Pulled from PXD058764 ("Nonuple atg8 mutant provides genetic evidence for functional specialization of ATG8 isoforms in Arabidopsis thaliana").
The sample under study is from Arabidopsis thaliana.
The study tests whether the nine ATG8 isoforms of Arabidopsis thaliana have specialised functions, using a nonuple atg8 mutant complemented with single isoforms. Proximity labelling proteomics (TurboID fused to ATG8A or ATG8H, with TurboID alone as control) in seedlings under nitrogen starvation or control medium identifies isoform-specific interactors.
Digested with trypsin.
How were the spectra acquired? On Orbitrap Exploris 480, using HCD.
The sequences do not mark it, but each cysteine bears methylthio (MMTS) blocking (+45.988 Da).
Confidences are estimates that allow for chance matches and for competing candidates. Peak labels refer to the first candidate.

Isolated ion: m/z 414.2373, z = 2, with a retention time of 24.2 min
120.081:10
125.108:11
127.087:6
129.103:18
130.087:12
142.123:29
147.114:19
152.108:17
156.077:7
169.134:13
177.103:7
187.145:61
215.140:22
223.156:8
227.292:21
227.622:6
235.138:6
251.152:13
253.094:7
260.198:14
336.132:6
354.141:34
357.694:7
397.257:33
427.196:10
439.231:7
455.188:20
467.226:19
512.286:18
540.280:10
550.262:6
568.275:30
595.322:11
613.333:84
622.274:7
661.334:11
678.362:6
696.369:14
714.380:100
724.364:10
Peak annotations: 129.103 -> y(1)-H2O; 130.087 -> y(1)-NH3; 147.114 -> y(1); 187.145 -> a(2); 215.140 -> b(2); 223.156 -> int(HL-CO); 251.152 -> int(HL); 253.094 -> int(DH); 260.198 -> y(2); 336.132 -> int(TDH-H2O); 354.141 -> int(TDH); 357.694 -> y(6)^2; 397.257 -> y(3); 455.188 -> int(TTDH); 467.226 -> int(TDHL); 512.286 -> y(4); 540.280 -> a(5); 550.262 -> b(5)-H2O; 568.275 -> b(5); 595.322 -> y(5)-H2O; 613.333 -> y(5); 696.369 -> y(6)-H2O; 714.380 -> y(6)
Hits:
#1 LTTDHLK [0.80]
#2 LTTDHIK [0.10]
Measured neutral mass: 826.460 Da